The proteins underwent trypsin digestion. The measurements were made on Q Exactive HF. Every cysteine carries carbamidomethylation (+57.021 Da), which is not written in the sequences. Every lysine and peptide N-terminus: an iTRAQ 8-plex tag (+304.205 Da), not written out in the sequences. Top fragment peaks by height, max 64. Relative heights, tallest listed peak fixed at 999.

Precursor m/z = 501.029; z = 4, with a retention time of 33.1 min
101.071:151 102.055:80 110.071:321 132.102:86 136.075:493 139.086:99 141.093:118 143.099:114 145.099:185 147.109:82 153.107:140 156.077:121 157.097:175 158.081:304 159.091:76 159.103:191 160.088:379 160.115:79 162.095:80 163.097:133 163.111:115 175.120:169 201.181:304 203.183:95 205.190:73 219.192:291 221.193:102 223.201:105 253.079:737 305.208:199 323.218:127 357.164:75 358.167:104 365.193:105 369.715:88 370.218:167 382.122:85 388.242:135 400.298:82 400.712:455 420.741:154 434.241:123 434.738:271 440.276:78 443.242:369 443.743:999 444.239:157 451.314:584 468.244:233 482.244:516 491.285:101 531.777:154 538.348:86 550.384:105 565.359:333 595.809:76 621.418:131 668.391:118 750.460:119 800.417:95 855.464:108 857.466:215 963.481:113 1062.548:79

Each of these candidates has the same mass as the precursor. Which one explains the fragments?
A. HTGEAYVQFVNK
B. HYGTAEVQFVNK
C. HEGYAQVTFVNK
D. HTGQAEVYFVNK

Answer: A
Count the b and y ions that match: 10 for A, 7 for B, 3 for C and 3 for D.

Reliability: 99%
Labelled peaks: [(451.31, "y1"), (482.24, "b6²⁺"), (136.08, "immonium Y"), (400.71, "b5²⁺"), (565.36, "y2"), (110.07, "immonium H"), (531.78, "b7²⁺"), (101.07, "immonium Q"), (963.48, "b6"), (365.19, "b4²⁺"), (800.42, "b5"), (102.06, "immonium E"), (1062.55, "b7"), (595.81, "b8²⁺")]